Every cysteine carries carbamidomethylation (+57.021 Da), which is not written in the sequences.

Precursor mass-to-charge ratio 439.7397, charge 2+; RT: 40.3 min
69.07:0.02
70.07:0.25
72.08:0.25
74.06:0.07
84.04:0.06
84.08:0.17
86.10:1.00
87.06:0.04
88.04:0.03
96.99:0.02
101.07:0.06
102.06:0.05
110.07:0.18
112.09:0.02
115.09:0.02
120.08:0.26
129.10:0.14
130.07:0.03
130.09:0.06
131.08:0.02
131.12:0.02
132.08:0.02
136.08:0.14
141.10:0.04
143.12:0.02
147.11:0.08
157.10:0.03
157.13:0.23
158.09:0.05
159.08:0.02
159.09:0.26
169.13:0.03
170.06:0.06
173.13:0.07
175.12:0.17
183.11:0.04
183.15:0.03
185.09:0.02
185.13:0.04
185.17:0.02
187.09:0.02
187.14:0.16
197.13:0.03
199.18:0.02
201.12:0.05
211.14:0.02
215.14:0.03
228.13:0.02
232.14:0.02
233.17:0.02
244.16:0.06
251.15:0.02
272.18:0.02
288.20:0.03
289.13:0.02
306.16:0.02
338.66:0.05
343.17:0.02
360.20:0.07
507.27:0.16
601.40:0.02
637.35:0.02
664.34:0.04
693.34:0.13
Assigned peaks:
ion	m/z
y1	175.12
y5	664.34
b2	215.14
y1-17	158.09
b2-18	197.13
a1	74.06
a2	187.14
imm L/I	86.10
imm N	87.06
imm D	88.04
imm R-17	112.09
imm F	120.08
Possible identities:
1. TLNIFDR (40%)
2. ALWFQGR at M+1 (30%)
Neutral mass: 877.465 Da

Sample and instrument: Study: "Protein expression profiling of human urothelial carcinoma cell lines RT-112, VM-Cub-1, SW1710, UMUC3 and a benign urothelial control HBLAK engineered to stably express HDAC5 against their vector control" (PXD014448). Sample origin: Homo sapiens. Protein cleavage by trypsin. Fragmentation by HCD; spectra measured on Q Exactive.